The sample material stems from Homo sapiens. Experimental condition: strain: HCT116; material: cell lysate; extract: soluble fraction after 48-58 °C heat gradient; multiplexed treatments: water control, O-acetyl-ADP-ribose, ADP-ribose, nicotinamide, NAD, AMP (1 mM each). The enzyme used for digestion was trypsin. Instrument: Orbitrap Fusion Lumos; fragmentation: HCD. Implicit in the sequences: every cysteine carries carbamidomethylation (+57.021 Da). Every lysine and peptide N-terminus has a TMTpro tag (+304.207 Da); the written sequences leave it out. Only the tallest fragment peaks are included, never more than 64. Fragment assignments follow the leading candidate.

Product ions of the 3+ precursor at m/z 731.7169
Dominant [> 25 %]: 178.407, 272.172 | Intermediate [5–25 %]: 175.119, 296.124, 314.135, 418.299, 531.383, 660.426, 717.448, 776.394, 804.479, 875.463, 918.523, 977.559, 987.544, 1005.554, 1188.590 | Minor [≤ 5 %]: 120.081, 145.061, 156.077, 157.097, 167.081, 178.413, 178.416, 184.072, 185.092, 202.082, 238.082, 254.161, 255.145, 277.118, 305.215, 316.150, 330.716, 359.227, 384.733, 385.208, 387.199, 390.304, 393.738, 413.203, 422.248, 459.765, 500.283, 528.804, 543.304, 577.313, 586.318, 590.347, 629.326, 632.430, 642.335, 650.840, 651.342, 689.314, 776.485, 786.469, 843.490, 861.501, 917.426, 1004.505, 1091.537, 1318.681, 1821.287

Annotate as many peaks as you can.
y1+ = 175.119, y2+ = 272.172, y3+ = 387.199, y4+ = 500.283, y5+ = 629.326, y6+ = 776.394, y7+ = 875.463, y8+ = 1004.505, y9+ = 1091.537, y10+ = 1188.590, b1+ = 418.299, b2+ = 531.383, b3+ = 660.426, b4+ = 717.448, b5+ = 804.479, b6+ = 861.501, b7+ = 918.523, b8+ = 1005.554, b11+ = 1318.681, y2-H2O+ = 254.161, y2-NH3+ = 255.145, b5-H2O+ = 786.469, b6-H2O+ = 843.490, b8-H2O+ = 987.544, a1+ = 390.304, a3+ = 632.430, a5+ = 776.485, a8+ = 977.559, int GS = 145.061, int SP-CO = 157.097, int SP-H2O = 167.081, int GSG-H2O = 184.072, int SP = 185.092, int GSG = 202.082, int FE = 277.118, int PSE-H2O = 296.124, int PSE = 314.135, int SEV = 316.150, int PSEV = 413.203, int PSEVFE = 689.314, F immonium = 120.081, intact tag = 305.215

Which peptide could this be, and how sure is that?
LLEGSGGSPSEVFEIDPR
How sure: secure, 99%

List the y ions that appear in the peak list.
y1, y2, y3, y4, y5, y6, y7, y8, y9 and y10.